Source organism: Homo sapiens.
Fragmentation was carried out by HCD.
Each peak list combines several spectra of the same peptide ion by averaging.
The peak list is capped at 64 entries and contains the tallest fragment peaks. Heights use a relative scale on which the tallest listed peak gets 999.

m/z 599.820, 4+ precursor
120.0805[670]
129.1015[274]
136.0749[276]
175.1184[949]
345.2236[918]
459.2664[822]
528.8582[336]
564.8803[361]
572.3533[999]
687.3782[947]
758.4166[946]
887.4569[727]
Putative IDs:
- LKFENELALHQSVEADINGLR (90%)
Intensity explained: 85% | Backbone bonds with an ion: 7 of 20 | Organism: Homo sapiens | Stretches of unproven order: L1-V13, G19-L20
Annotation:
Imm-F 120.0805
y(1) 175.1184
y(3) 345.2236
y(4) 459.2664
y(5) 572.3533
y(6) 687.3782
y(7) 758.4166
y(8) 887.4569